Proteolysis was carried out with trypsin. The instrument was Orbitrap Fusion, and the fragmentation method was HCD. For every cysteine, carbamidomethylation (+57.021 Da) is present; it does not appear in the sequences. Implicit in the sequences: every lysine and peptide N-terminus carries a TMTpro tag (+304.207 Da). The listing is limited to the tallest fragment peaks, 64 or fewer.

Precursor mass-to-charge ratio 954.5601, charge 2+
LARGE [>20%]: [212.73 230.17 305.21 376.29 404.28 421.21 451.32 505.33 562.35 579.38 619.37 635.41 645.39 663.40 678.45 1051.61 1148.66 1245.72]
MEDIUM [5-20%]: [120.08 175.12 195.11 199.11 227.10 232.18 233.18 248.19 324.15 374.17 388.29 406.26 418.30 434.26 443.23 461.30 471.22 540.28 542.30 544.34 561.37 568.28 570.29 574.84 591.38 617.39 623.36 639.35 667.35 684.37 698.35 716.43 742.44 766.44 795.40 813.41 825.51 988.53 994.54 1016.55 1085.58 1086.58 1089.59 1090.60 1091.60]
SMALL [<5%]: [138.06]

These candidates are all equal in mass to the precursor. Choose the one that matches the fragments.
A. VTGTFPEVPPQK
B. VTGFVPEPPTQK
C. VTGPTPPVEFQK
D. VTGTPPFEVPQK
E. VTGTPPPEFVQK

E, peptide VTGTPPPEFVQK.

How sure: confident
Ion assignments: y1+ at 451.32 | y2+ at 579.38 | y3+ at 678.45 | y4+ at 825.51 | y6+ at 1051.61 | y7+ at 1148.66 | y7++ at 574.84 | y8+ at 1245.72 | y8++ at 623.36 | b1+ at 404.28 | b2+ at 505.33 | b3+ at 562.35 | b4+ at 663.40 | y2-H2O+ at 561.37 | b3-H2O+ at 544.34 | b4-H2O+ at 645.39 | b5-H2O+ at 742.44 | a1+ at 376.29 | a4+ at 635.41 | int(PP) at 195.11 | int(TP) at 199.11 | int(PE) at 227.10 | int(PPE) at 324.15 | int(PEF) at 374.17 | int(PPPE) at 421.21 | int(PPEF) at 471.22 | int(PPPEF) at 568.28 | int(PPEFV) at 570.29 | int(PPPEFV) at 667.35 | int(PPEFVQ) at 698.35 | F immonium at 120.08 | cleaved tag at 305.21